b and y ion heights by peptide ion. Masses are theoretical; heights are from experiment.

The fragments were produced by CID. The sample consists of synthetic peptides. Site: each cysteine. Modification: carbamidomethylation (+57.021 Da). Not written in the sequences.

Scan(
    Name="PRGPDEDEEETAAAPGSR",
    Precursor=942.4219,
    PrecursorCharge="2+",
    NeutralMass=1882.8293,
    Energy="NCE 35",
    ions=[
    (262.151, 0.1, "y2"),
    (311.183, 1.5, "b3"),
    (319.172, 0.3, "y3"),
    (408.235, 1.5, "b4"),
    (416.225, 20.0, "y4"),
    (430.217, 1.1, "y9^2+"),
    (487.262, 11.2, "y5"),
    (513.212, 1.2, "b9^2+"),
    (523.262, 67.7, "b5"),
    (558.299, 7.5, "y6"),
    (559.260, 2.5, "y11^2+"),
    (628.257, 1.4, "b11^2+"),
    (629.337, 9.6, "y7"),
    (652.305, 17.6, "b6"),
    (663.776, 2.0, "b12^2+"),
    (681.294, 2.8, "y13^2+"),
    (699.294, 1.5, "b13^2+"),
    (730.384, 31.8, "y8"),
    (738.808, 2.8, "y14^2+"),
    (767.332, 84.7, "b7"),
    (783.339, 1.9, "b15^2+"),
    (787.334, 2.6, "y15^2+"),
    (815.845, 6.4, "y16^2+"),
    (855.366, 2.3, "b17^2+"),
    (859.427, 26.5, "y9"),
    (893.896, 17.4, "y17^2+"),
    (896.374, 35.3, "b8"),
    (988.469, 28.4, "y10"),
    (1025.417, 18.8, "b9"),
    (1117.512, 96.1, "y11"),
    (1154.460, 24.5, "b10"),
    (1232.539, 30.7, "y12"),
    (1255.507, 3.6, "b11"),
    (1326.544, 6.8, "b12"),
    (1361.582, 100.0, "y13"),
    (1397.582, 11.0, "b13"),
    (1468.619, 41.7, "b14"),
    (1476.609, 1.7, "y14"),
    (1565.671, 0.5, "b15"),
    (1573.661, 6.5, "y15"),
    (1622.693, 1.3, "b16"),
    (1630.683, 36.1, "y16"),
    (1709.725, 4.6, "b17"),
    (1786.784, 0.6, "y17")
]
)

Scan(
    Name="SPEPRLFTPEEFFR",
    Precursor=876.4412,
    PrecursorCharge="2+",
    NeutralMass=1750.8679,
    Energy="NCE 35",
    ions=[
    (314.135, 0.1, "b3"),
    (322.187, 0.4, "y2"),
    (411.187, 0.1, "b4"),
    (414.224, 0.1, "b7^2+"),
    (463.224, 0.2, "y7^2+"),
    (469.256, 7.2, "y3"),
    (513.274, 0.1, "b9^2+"),
    (536.759, 0.1, "y8^2+"),
    (567.289, 2.1, "b5"),
    (577.796, 0.3, "b10^2+"),
    (593.301, 0.3, "y9^2+"),
    (598.298, 9.3, "y4"),
    (642.317, 1.4, "b11^2+"),
    (671.351, 1.2, "y10^2+"),
    (680.373, 0.6, "b6"),
    (715.851, 1.0, "b12^2+"),
    (719.878, 100.0, "y11^2+"),
    (727.341, 0.8, "y5"),
    (784.399, 6.3, "y12^2+"),
    (789.385, 1.2, "b13^2+"),
    (824.394, 7.4, "y6"),
    (827.441, 2.4, "b7"),
    (832.925, 3.0, "y13^2+"),
    (925.441, 3.6, "y7"),
    (928.489, 2.7, "b8"),
    (1025.542, 0.3, "b9"),
    (1072.510, 4.1, "y8"),
    (1154.584, 9.1, "b10"),
    (1185.594, 7.6, "y9"),
    (1283.627, 8.2, "b11"),
    (1341.695, 0.1, "y10"),
    (1430.695, 1.4, "b12"),
    (1438.748, 0.1, "y11"),
    (1567.790, 0.1, "y12"),
    (1577.763, 2.6, "b13")
]
)

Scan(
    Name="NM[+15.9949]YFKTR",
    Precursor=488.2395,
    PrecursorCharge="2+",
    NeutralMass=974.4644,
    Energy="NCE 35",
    ions=[
    (175.119, 7.0, "y1"),
    (262.086, 32.2, "b2"),
    (276.167, 24.0, "y2"),
    (276.169, 24.0, "y4^2+"),
    (350.660, 0.1, "b5^2+"),
    (357.700, 8.1, "y5^2+"),
    (401.184, 0.3, "b6^2+"),
    (404.262, 26.2, "y3"),
    (425.149, 18.1, "b3"),
    (431.218, 44.8, "y6^2+"),
    (551.330, 43.9, "y4"),
    (572.217, 8.0, "b4"),
    (700.312, 1.9, "b5"),
    (714.393, 100.0, "y5"),
    (801.360, 4.6, "b6"),
    (861.429, 1.2, "y6")
]
)

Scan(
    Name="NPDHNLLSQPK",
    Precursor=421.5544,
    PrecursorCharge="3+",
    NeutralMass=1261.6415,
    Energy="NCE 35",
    ions=[
    (147.113, 0.3, "y1"),
    (212.103, 2.1, "b2"),
    (230.132, 3.1, "y4^2+"),
    (232.598, 0.5, "b4^2+"),
    (244.166, 5.2, "y2"),
    (286.674, 8.8, "y5^2+"),
    (289.620, 6.1, "b5^2+"),
    (327.130, 0.7, "b3"),
    (343.216, 2.7, "y6^2+"),
    (346.162, 27.8, "b6^2+"),
    (372.224, 3.4, "y3"),
    (400.237, 3.3, "y7^2+"),
    (402.704, 30.6, "b7^2+"),
    (446.220, 0.7, "b8^2+"),
    (459.256, 100.0, "y4"),
    (464.189, 2.3, "b4"),
    (468.767, 3.2, "y8^2+"),
    (510.249, 1.2, "b9^2+"),
    (526.280, 23.4, "y9^2+"),
    (572.340, 44.0, "y5"),
    (574.807, 49.2, "y10^2+"),
    (578.232, 3.4, "b5"),
    (685.424, 2.3, "y6"),
    (691.316, 10.3, "b6"),
    (799.467, 0.5, "y7"),
    (804.400, 0.6, "b7"),
    (936.526, 0.1, "y8"),
    (1019.490, 0.1, "b9")
]
)

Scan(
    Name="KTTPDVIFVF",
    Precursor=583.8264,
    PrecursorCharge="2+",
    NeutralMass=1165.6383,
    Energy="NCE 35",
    ions=[
    (166.086, 3.0, "y1"),
    (230.150, 0.6, "b2"),
    (265.155, 11.8, "y2"),
    (272.142, 0.1, "b5^2+"),
    (331.198, 5.8, "b3"),
    (378.219, 0.9, "b7^2+"),
    (412.223, 13.1, "y3"),
    (451.753, 26.1, "b8^2+"),
    (501.287, 100.0, "b9^2+"),
    (525.307, 9.9, "y4"),
    (543.277, 1.1, "b5"),
    (624.376, 0.7, "y5"),
    (642.346, 14.3, "b6"),
    (739.403, 0.1, "y6"),
    (755.430, 33.3, "b7"),
    (836.455, 5.6, "y7"),
    (902.498, 36.1, "b8"),
    (937.503, 0.9, "y8"),
    (1001.567, 37.3, "b9"),
    (1038.551, 0.1, "y9")
]
)

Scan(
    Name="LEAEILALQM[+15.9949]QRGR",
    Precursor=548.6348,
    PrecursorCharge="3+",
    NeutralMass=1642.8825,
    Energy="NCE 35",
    ions=[
    (175.119, 0.1, "y1"),
    (232.140, 0.1, "y2"),
    (243.134, 10.8, "b2"),
    (314.171, 2.3, "b3"),
    (332.171, 0.6, "y5^2+"),
    (388.242, 0.1, "y3"),
    (396.201, 1.3, "y6^2+"),
    (443.214, 2.4, "b4"),
    (452.743, 3.7, "y7^2+"),
    (488.261, 6.6, "y8^2+"),
    (516.300, 0.2, "y4"),
    (556.298, 0.8, "b5"),
    (601.345, 10.0, "y10^2+"),
    (663.336, 0.1, "y5"),
    (665.867, 6.7, "y11^2+"),
    (669.382, 4.5, "b6"),
    (701.385, 100.0, "y12^2+"),
    (706.882, 0.1, "b12^2+"),
    (735.393, 0.1, "b13^2+"),
    (740.419, 0.8, "b7"),
    (765.906, 10.1, "y13^2+"),
    (791.394, 0.1, "y6"),
    (853.503, 0.4, "b8"),
    (981.562, 0.1, "b9"),
    (1088.599, 0.1, "y9"),
    (1256.656, 0.1, "b11")
]
)

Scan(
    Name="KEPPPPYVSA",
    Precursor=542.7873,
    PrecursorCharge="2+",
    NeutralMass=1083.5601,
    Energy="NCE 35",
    ions=[
    (177.087, 14.3, "y2"),
    (258.145, 6.2, "b2"),
    (275.155, 0.7, "b5^2+"),
    (276.155, 5.8, "y3"),
    (323.682, 2.7, "b6^2+"),
    (355.198, 8.4, "b3"),
    (405.213, 6.5, "b7^2+"),
    (439.219, 1.2, "y4"),
    (452.250, 13.8, "b4"),
    (454.747, 70.6, "b8^2+"),
    (498.263, 100.0, "b9^2+"),
    (536.271, 7.6, "y5"),
    (549.303, 3.5, "b5"),
    (633.324, 13.9, "y6"),
    (646.356, 1.3, "b6"),
    (730.377, 10.3, "y7"),
    (809.419, 30.2, "b7"),
    (827.430, 39.2, "y8"),
    (908.488, 65.8, "b8"),
    (956.472, 0.7, "y9"),
    (995.520, 1.3, "b9")
]
)

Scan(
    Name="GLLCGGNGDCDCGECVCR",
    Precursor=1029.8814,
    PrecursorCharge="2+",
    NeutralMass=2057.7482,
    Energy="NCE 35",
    ions=[
    (335.150, 25.6, "y2"),
    (434.218, 10.8, "y3"),
    (444.228, 9.1, "b4"),
    (501.249, 7.3, "b5"),
    (558.270, 10.2, "b6"),
    (594.249, 78.4, "y4"),
    (665.718, 7.6, "y10^2+"),
    (672.313, 22.3, "b7"),
    (694.228, 1.2, "y11^2+"),
    (723.291, 33.6, "y5"),
    (729.335, 13.6, "b8"),
    (751.250, 3.5, "y12^2+"),
    (780.313, 56.2, "y6"),
    (808.271, 20.2, "y14^2+"),
    (844.362, 23.4, "b9"),
    (888.287, 46.9, "y15^2+"),
    (940.343, 100.0, "y7"),
    (944.829, 44.5, "y16^2+"),
    (1001.371, 44.7, "y17^2+"),
    (1004.392, 20.4, "b10"),
    (1055.370, 53.3, "y8"),
    (1119.419, 40.8, "b11"),
    (1215.401, 56.8, "y9"),
    (1279.450, 15.4, "b12"),
    (1336.471, 1.4, "b13"),
    (1387.449, 71.5, "y11"),
    (1465.514, 23.4, "b14"),
    (1501.492, 43.5, "y12"),
    (1615.535, 60.0, "y14"),
    (1625.545, 1.9, "b15"),
    (1724.613, 4.4, "b16"),
    (1775.566, 5.9, "y15")
]
)

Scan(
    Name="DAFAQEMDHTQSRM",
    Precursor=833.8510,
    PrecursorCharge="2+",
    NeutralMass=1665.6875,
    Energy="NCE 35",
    ions=[
    (306.159, 2.4, "y2"),
    (334.140, 11.5, "b3"),
    (393.191, 8.8, "y3"),
    (405.177, 8.2, "b4"),
    (437.695, 0.6, "y7^2+"),
    (503.216, 2.7, "y8^2+"),
    (521.250, 14.5, "y4"),
    (523.206, 0.3, "b9^2+"),
    (533.235, 3.8, "b5"),
    (567.737, 1.2, "y9^2+"),
    (622.298, 39.2, "y5"),
    (631.766, 6.1, "y10^2+"),
    (637.759, 1.5, "b11^2+"),
    (662.278, 10.2, "b6"),
    (667.285, 34.8, "y11^2+"),
    (681.275, 2.0, "b12^2+"),
    (740.819, 41.7, "y12^2+"),
    (759.326, 100.0, "b13^2+"),
    (759.357, 100.0, "y6"),
    (776.338, 48.1, "y13^2+"),
    (793.319, 8.0, "b7"),
    (874.384, 30.5, "y7"),
    (908.345, 5.9, "b8"),
    (1005.424, 37.6, "y8"),
    (1045.404, 16.9, "b9"),
    (1134.467, 39.9, "y9"),
    (1146.452, 10.4, "b10"),
    (1262.525, 16.4, "y10"),
    (1274.511, 9.4, "b11"),
    (1333.562, 9.0, "y11"),
    (1361.543, 2.9, "b12"),
    (1480.631, 0.7, "y12"),
    (1517.644, 0.1, "b13")
]
)

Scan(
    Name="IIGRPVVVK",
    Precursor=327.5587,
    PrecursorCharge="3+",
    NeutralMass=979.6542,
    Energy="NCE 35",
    ions=[
    (147.113, 1.5, "y1"),
    (173.128, 0.2, "y3^2+"),
    (220.653, 0.5, "b4^2+"),
    (227.175, 28.2, "b2"),
    (246.181, 0.5, "y2"),
    (271.189, 0.5, "y5^2+"),
    (284.197, 0.3, "b3"),
    (345.250, 0.4, "y3"),
    (349.240, 0.2, "y6^2+"),
    (368.247, 0.7, "b7^2+"),
    (377.750, 68.1, "y7^2+"),
    (417.782, 1.3, "b8^2+"),
    (434.292, 100.0, "y8^2+"),
    (440.298, 0.9, "b4"),
    (444.318, 0.2, "y4"),
    (537.351, 0.1, "b5"),
    (541.371, 0.5, "y5"),
    (636.419, 0.1, "b6"),
    (697.472, 0.1, "y6"),
    (735.488, 0.2, "b7"),
    (754.493, 0.1, "y7"),
    (834.556, 0.1, "b8")
]
)

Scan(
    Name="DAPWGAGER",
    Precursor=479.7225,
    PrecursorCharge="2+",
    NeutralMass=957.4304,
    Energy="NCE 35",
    ions=[
    (175.119, 0.4, "y1"),
    (187.071, 1.8, "b2"),
    (245.124, 0.1, "y5^2+"),
    (284.124, 1.0, "b3"),
    (304.162, 1.0, "y2"),
    (338.164, 0.6, "y6^2+"),
    (361.183, 2.4, "y3"),
    (386.690, 100.0, "y7^2+"),
    (422.209, 1.2, "y8^2+"),
    (432.220, 1.4, "y4"),
    (470.203, 6.3, "b4"),
    (489.242, 4.5, "y5"),
    (527.225, 0.9, "b5"),
    (598.262, 1.8, "b6"),
    (655.283, 0.1, "b7"),
    (675.321, 2.2, "y6"),
    (772.374, 6.3, "y7"),
    (784.326, 0.6, "b8")
]
)